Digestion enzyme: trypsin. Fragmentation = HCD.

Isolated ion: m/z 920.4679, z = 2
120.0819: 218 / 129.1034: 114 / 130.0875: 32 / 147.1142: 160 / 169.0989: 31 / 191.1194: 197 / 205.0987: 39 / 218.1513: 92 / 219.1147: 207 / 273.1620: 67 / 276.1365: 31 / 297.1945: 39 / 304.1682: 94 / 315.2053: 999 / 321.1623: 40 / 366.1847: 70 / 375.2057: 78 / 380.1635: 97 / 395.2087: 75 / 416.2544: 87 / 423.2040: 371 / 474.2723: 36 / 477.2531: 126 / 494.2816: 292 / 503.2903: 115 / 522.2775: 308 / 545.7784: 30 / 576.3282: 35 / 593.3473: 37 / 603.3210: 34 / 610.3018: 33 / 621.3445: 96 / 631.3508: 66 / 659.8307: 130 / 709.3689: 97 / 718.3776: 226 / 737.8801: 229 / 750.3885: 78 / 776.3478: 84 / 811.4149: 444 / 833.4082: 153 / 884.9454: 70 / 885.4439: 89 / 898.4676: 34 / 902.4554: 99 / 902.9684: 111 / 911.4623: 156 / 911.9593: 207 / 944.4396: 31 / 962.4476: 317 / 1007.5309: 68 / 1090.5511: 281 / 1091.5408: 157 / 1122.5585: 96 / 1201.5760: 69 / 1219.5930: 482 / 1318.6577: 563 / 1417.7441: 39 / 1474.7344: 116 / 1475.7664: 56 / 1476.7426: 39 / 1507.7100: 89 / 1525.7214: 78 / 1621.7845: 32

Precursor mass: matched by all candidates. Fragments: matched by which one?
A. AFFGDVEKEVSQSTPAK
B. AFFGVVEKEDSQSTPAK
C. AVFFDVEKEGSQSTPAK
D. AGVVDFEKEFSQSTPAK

B.

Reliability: 99%
What each peak is: y3 315.2053 | y12 1318.6577 | y11 1219.5930 | y15²⁺ 811.4149 | b4 423.2040 | y9 962.4476 | b5 522.2775 | a5 494.2816 | y10 1090.5511 | y14²⁺ 737.8801 | y7 718.3776 | immonium F 120.0819 | b2 219.1147 | parent-NH3²⁺ 911.9593 | a2 191.1194 | y1 147.1142 | parent-H2O²⁺ 911.4623 | y8 833.4082 | y12²⁺ 659.8307 | y14 1474.7344 | y5 503.2903 | y1-H2O 129.1034 | y13²⁺ 709.3689 | b10 1122.5585 | b6 621.3445 | internal FGV 304.1682 | y2 218.1513 | y16²⁺+i 885.4439 | b14-H2O 1507.7100 | y4 416.2544 | b7 750.3885 | b14 1525.7214 | a4 395.2087 | b3 366.1847 | y16²⁺ 884.9454 | y11-H2O 1201.5760 | b9 1007.5309 | y6 631.3508 | internal FG 205.0987 | y3-H2O 297.1945 | y13 1417.7441 | a6 593.3473 | y11²⁺ 610.3018 | y1-NH3 130.0875 | internal PA 169.0989 | y9-H2O 944.4396 | y10²⁺ 545.7784